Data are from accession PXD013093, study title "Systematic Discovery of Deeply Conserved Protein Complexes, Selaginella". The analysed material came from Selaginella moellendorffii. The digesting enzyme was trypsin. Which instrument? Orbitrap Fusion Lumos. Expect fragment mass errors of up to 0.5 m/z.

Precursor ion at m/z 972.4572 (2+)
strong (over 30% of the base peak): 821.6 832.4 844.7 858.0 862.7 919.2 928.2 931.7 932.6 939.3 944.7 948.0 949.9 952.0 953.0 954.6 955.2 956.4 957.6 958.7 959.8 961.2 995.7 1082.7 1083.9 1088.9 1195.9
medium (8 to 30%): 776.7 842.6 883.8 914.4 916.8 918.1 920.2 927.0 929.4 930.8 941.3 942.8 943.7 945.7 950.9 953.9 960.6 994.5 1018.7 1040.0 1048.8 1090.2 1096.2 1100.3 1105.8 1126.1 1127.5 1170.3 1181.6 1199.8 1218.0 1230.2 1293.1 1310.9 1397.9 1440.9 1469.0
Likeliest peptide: GATVFASDISSSM[+15.9949]VAEAER [very strong, 99%]
Mods: oxidation on M13
Theoretical neutral mass: 1942.8942 Da
Precursor mass error: +2.9 ppm
Share of listed intensity explained: 17%
Cleavages seen: 8 of 18
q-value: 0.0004
Marked peaks:
y10	1082.7
b9	862.7
y7	821.6
y9	995.7
y11	1195.9
y13	1397.9
b15	1440.9
b12-H2O	1105.8
y12	1310.9
b11-H2O	1018.7
y14	1469.0